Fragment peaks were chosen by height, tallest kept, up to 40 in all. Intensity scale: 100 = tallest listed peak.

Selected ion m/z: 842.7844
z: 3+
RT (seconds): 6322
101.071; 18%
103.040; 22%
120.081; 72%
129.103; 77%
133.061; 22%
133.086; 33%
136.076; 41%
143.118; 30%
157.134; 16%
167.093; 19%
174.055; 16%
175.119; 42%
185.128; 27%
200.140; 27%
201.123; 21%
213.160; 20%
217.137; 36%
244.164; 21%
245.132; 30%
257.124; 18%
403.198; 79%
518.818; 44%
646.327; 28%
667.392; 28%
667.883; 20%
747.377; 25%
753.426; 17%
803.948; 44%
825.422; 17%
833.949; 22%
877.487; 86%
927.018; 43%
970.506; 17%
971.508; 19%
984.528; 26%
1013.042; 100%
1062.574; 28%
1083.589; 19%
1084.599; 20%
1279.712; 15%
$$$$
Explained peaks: 120.081 = Imm-F; 157.134 = a2; 175.119 = y1; 185.128 = b2; 403.198 = b3; 518.818 = y9++; 667.392 = y12++; 753.426 = y14++; 803.948 = y15++; 877.487 = y16++; 927.018 = y17++; 984.528 = y18++; 1013.042 = y19++; 1062.574 = y20++
Call: LAW(+31.99)VGDVFTATPAEPRPLTSPLR
Confidence: 90%
Could also be: nothing close
PTMs: dioxidation on W3; Formula: C115H180N30O34; Monoisotopic mass: 2525.3278 Da; Share of listed intensity explained: 50%; Protein match: Protein PRRC2A (PRRC2A, P48634); Location: 789-811; Species: Homo sapiens; Precursor neutral mass: 2525.331 Da; Residues whose order the peaks leave open: L1-A2, A10-T11, P12-E14, P15-L22

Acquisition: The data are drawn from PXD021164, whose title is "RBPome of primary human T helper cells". The sample was taken from Homo sapiens. Conditions of this sample: material: CD4+ T helper cells (TH0 culture); treatment: UV crosslinking; extract: oligo-dT RNA interactome capture eluate, RNase treated. The protein sample was treated with trypsin for digestion. MS/MS on Q Exactive HF, fragmentation by HCD.